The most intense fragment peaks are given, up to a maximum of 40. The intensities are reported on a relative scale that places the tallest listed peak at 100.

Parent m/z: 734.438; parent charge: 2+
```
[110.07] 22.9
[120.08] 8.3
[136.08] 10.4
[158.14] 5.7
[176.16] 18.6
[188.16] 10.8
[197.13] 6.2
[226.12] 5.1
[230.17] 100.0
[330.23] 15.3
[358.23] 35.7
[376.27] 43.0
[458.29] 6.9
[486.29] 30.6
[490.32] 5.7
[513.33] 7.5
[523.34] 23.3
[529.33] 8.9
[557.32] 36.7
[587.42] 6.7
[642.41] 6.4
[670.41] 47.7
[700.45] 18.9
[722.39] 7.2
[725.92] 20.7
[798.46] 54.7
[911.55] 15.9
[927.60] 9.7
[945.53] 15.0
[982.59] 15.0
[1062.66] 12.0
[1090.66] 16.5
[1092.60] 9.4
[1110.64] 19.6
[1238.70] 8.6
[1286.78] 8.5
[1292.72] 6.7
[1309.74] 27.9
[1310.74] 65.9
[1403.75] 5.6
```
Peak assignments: y1 +K(tmt) at 376.27; y2 +F at 523.34; y5 +IQF at 911.55; y6 +A at 982.59; y7 +Q at 1110.64; b1 +(tmt)-Q at 358.23; b2 +Q at 486.29; b3 +A at 557.32; b4 +I at 670.41; b5 +Q at 798.46; b6 +F at 945.53; b7 +F at 1092.60; a1 at 330.23; a2 at 458.29; a3 at 529.33; a4 at 642.41; precursor-NH3^2 at 725.92; Imm-F at 120.08; whole tag at 230.17
Suggested sequence: (tmt)-QQAIQFFK(tmt)
Conf.: almost certain
PTMs: a TMT 6/10/11-plex tag on the N-terminus and a TMT 6/10/11-plex tag on K8; Elemental formula: C64[13C]8H112N14[15N]2O16; Theoretical neutral mass: 1466.8651 Da; Share of listed intensity explained: 64%; Bonds covered: 7 of 7; Source protein: Stalled ribosome sensor GCN1-like N-terminal domain-containing protein (NEMVEDRAFT_v1g20230, A7SAH2); Protein's organism: Nematostella vectensis; Precursor neutral mass: 1466.861 Da

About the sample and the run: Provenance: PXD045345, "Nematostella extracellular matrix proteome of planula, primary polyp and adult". In terms of species, the sample is from Nematostella vectensis. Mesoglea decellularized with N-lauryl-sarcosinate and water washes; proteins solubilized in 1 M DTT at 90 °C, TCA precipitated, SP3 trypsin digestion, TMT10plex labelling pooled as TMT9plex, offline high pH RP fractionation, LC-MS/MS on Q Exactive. Sample details: material: decellularized mesoglea (extracellular matrix). Protein cleavage by trypsin. Analysis was carried out on Q Exactive.